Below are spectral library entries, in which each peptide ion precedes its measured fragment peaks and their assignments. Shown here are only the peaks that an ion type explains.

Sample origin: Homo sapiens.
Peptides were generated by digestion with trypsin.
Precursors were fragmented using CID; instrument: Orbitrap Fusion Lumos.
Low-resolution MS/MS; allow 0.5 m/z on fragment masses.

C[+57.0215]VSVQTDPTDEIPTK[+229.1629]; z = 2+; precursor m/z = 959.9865
(329.10,4.43) b3-H2O
(376.28,6.65) y1
(428.16,7.58) b4-H2O
(446.18,3.46) b4
(574.38,100.00) y3
(575.18,4.79) y3+i
(687.45,10.08) y4
(790.34,20.91) b7
(816.51,7.89) y5
(830.42,8.87) y13^2
(931.50,7.90) y6
(950.99,10.52) p-H2O^2
(1103.42,3.58) b10
(1129.65,74.21) y8
(1214.50,3.38) b11-H2O
(1244.59,23.37) y9
(1245.45,3.46) y9+i
(1327.55,20.55) b12-H2O
(1345.59,82.87) b12
(1346.62,7.46) b12+i
(1455.75,3.32) y11-H2O
(1456.71,6.58) y11-NH3
(1473.72,18.90) y11
(1543.69,3.84) b14
ID confidence: near certain

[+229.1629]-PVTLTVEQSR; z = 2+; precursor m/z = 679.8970
(390.27,47.35) y3
(398.27,19.91) a2
(426.27,37.76) b2
(519.24,10.51) y4
(527.40,30.35) b3
(618.30,12.09) y5
(622.38,10.18) b4-H2O
(640.48,31.33) b4
(641.50,9.01) b4+i
(670.93,100.00) p-H2O^2
(719.33,41.38) y6
(723.55,24.52) b5-H2O
(741.40,42.08) b5
(822.56,31.30) b6-H2O
(832.35,37.14) y7
(840.57,31.10) b6
(933.51,58.28) y8
(969.62,73.66) b7
(1032.62,16.23) y9
(1097.67,13.41) b8
(1184.58,16.89) b9
ID confidence: near certain